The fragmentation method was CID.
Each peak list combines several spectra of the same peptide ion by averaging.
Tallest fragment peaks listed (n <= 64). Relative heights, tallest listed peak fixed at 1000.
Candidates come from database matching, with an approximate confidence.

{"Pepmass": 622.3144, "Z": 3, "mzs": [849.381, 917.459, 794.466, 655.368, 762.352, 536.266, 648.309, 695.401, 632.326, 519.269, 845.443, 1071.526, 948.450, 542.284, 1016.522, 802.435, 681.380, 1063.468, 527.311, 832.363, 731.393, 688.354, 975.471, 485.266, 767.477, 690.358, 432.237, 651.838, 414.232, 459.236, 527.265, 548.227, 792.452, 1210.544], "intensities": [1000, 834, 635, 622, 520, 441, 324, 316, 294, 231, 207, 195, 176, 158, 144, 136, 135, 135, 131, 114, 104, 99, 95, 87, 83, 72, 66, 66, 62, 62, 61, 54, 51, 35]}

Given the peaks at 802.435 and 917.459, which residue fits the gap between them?
gap=115.024; residue=aspartate (D); residue mass=115.027

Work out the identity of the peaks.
{"y(4)": 432.237, "y(5)": 519.269, "y(6)": 648.309, "y(7)": 762.352, "y(8)": 849.381, "y(9)": 948.450, "y(10)": 1063.468, "y(11)": 1210.544, "b(4)": 485.266, "b(5)": 542.284, "b(6)": 655.368, "b(7)": 802.435, "b(8)": 917.459, "b(8) 2+": 459.236, "b(9)": 1016.522, "y(4)-H2O": 414.232, "y(8)-NH3": 832.363}

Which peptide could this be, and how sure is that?
* KIQDGIFDVSNESN(deam)GIK - 0.99

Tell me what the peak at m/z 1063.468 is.
Identity of m/z 1063.468: y(10) - the last 10 residues (DVSNESNGIK), charge 1+.